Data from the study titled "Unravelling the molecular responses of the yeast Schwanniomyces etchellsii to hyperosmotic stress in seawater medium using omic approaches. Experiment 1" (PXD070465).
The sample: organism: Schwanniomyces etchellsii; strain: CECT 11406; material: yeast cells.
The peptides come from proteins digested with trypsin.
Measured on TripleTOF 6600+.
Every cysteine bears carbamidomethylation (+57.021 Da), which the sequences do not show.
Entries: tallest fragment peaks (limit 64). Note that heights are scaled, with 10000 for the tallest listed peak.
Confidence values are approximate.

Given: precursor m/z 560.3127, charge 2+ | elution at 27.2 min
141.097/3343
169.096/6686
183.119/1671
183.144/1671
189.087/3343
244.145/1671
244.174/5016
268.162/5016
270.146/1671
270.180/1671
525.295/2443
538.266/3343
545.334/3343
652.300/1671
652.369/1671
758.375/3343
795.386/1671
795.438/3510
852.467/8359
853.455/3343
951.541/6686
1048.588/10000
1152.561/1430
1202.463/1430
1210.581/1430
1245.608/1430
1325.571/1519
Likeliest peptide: APVGFLSGFPK, probability 90%
Modified residues: none
Molecular formula: C55H82N12O13
Precursor error: -1.4 ppm
Bond coverage: 4 of 10
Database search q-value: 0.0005
Observed mass: 1118.611 Da
Peak labels:
169.096  b2
268.162  b3
795.438  y7
852.467  y8
951.541  y9
1048.588  y10